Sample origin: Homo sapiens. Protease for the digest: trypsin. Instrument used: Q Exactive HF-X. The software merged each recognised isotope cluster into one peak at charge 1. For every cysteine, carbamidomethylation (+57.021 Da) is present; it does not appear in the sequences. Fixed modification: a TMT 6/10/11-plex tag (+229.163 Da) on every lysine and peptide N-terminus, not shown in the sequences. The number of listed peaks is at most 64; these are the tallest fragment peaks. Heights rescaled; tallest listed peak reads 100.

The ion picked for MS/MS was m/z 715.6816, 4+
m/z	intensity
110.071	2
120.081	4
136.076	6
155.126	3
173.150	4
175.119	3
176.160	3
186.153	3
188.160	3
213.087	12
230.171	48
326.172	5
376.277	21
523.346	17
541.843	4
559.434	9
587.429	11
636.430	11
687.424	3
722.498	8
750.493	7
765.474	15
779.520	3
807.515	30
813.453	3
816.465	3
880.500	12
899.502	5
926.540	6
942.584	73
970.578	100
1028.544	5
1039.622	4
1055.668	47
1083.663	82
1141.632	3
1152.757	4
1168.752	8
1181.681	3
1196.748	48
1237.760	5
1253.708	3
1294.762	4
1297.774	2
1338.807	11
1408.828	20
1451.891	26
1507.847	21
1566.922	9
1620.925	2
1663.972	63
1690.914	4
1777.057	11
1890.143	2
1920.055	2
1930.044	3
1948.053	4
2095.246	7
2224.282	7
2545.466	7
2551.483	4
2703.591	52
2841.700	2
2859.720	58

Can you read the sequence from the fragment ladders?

Precursor: m/z 715.6816; charge: 4+; neutral mass: 2858.697 Da.

y ions: C-terminus first, starting mass water plus a proton (19.018):
y1 376.277: +357.259 = K(+229.16)
y2 523.346: +147.069 = F
y3 636.430: +113.084 = L/I
y4 765.474: +129.044 = E
y5 880.500: +115.026 = D
y6 1237.760: +357.260 = K(+229.16)
y7 1338.807: +101.047 = T
y8 1451.891: +113.084 = L/I
y9 1566.922: +115.031 = D
y10 1663.972: +97.050 = P
y11 1777.057: +113.085 = L/I
y12 1890.143: +113.086 = L/I
Subtract the last y ion from the whole peptide (MH+): 969.56 = an unread stretch

b series | from N-terminus | start H+ (1.007):
b1 587.429: +586.422 = K(+229.16) with the terminal +229.16
b2 750.493: +163.064 = Y
b3 807.515: +57.022 = G
b4 970.578: +163.063 = Y
b5 1083.663: +113.085 = L/I
b6 1196.748: +113.085 = L/I
b8 1408.828: +212.080 = a gap that may be D + P (this step gives no order)
b? 2095.246: +686.418 = an unread stretch
b? 2224.282: +129.036 = E
Beyond the last b ion, up to the whole peptide (MH+, less water): 617.41 = an unread stretch

KYGYILPDITKDELFK matches; calculated mass 2858.697 Da. Telling L from I takes more than these masses.

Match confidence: firm
Assigned peaks:
  120.08 imm F
  136.08 imm Y
  213.09 internal PD
  230.17 intact tag
  326.17 internal LPD
  376.28 y(1)
  523.35 y(2)
  559.43 a(1)
  587.43 b(1)
  636.43 y(3)
  687.42 internal DITK
  722.50 a(2)
  750.49 b(2)
  765.47 y(4)
  779.52 a(3)
  807.52 b(3)
  880.50 y(5)
  899.50 internal PDITKD
  942.58 a(4)
  970.58 b(4)
  1039.62 b(12)-NH3 2+
  1055.67 a(5)
  1083.66 b(5)
  1168.75 a(6)
  1196.75 b(6)
  1237.76 y(6)
  1338.81 y(7)
  1408.83 b(8)
  1451.89 y(8)
  1566.92 y(9)
  1663.97 y(10)
  1777.06 y(11)
  1890.14 y(12)
  2095.25 b(12)
  2224.28 b(13)
  2859.72 p